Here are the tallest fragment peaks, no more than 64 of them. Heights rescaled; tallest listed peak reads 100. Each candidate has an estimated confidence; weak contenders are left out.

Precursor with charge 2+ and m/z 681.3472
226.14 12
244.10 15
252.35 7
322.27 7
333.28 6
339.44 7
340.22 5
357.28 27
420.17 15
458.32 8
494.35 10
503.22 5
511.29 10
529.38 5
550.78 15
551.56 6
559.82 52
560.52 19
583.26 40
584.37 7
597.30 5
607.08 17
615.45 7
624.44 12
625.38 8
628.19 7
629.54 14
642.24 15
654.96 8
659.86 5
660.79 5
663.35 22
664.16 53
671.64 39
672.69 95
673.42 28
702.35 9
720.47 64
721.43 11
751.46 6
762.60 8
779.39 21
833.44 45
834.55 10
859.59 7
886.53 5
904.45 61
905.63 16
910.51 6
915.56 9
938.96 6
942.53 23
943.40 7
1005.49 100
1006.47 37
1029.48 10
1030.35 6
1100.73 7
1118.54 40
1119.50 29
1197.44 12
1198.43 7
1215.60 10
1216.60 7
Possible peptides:
#1 NELTALHYSWK (confidence 99%)
Modified residues: none
Molecular formula: C63H92N16O18
Monoisotopic mass: 1360.6776 Da
Precursor mass error: +1.7 ppm
Matched intensity: 73%
Cleavages seen: 9 of 10
From protein: lytic cellulose monooxygenase (C4-dehydrogenating) (M408DRAFT_190109, A0A0C3BLP1)
Protein positions: 177-187
Species: Serendipita vermifera
Fragment assignments: [(333.28, "y2"), (420.17, "y3"), (583.26, "y4"), (720.47, "y5"), (833.44, "y6"), (904.45, "y7"), (1005.49, "y8"), (503.22, "y8²⁺"), (1118.54, "y9"), (559.82, "y9²⁺"), (244.10, "b2"), (357.28, "b3"), (458.32, "b4"), (529.38, "b5"), (642.24, "b6"), (779.39, "b7"), (942.53, "b8"), (1029.48, "b9"), (1215.60, "b10"), (702.35, "y5-H2O"), (886.53, "y7-H2O"), (494.35, "y8-H2O²⁺"), (550.78, "y9-H2O²⁺"), (615.45, "y10-H2O²⁺"), (226.14, "b2-H2O"), (511.29, "b5-H2O"), (751.46, "a7"), (624.44, "y10²⁺ or b6-H2O"), (672.69, "p-H2O²⁺"), (584.37, "y4+i"), (721.43, "y5+i"), (834.55, "y6+i"), (905.63, "y7+i"), (943.40, "b8+i"), (1006.47, "y8+i"), (1030.35, "b9+i"), (1119.50, "y9+i"), (1216.60, "b10+i")]

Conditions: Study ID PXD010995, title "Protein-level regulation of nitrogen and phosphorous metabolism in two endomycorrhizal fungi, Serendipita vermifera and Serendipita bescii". Source species: Serendipita vermifera MAFF 305830. The sample: method: 2D LC-MS/MS, LTQ Orbitrap. The proteins were cleaved with trypsin. Low-resolution MS/MS; allow 0.5 m/z on fragment masses.